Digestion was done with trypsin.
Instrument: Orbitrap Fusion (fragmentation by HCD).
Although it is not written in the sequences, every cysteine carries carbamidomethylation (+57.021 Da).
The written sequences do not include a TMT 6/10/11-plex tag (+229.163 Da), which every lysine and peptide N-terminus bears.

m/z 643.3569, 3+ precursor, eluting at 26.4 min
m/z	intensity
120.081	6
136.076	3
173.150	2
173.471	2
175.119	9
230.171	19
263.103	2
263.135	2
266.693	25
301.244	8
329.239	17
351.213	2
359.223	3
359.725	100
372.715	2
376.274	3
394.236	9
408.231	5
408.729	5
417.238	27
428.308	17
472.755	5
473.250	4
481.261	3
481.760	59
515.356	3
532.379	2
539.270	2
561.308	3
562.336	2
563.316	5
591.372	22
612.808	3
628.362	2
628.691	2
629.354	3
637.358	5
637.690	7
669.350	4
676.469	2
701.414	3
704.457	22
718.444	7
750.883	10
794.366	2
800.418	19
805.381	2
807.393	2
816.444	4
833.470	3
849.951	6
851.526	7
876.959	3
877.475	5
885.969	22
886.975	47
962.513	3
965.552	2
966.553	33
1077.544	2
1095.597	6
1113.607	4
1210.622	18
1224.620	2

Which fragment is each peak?
359.725 y4 2+, 481.760 y6 2+, 966.553 b6, 417.238 y5 2+, 266.693 y2 2+, 704.457 b4, 591.372 b3, 230.171 intact tag, 800.418 y11 2+, 1210.622 b8, 329.239 b1, 428.308 b2, 750.883 y10 2+, 175.119 y1, 301.244 a1, 718.444 y4, 637.690 precursor-H2O 3+ M+1, 851.526 b5, 120.081 imm F, 1095.597 b7, 408.729 y5-NH3 2+, 408.231 y5-H2O 2+, 637.358 precursor-H2O 3+, 877.475 b11 2+, 472.755 y6-H2O 2+, 669.350 y9 2+, 816.444 y5-NH3, 473.250 y6-NH3 2+, 833.470 y5, 701.414 y4-NH3, 962.513 y6, 612.808 y8 2+, 136.076 imm Y, 515.356 y2-NH3, 1224.620 y8, 532.379 y2, 351.213 y4-NH3 2+, 539.270 y7 2+, 1077.544 y7, 263.103 int FD

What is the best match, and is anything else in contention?
VVYLFDEN(+0.98)GEKR
Reliability: 99%
Not ruled out: n/a

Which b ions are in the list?
b1, b2, b3, b4, b5, b6, b7, b8 and b11.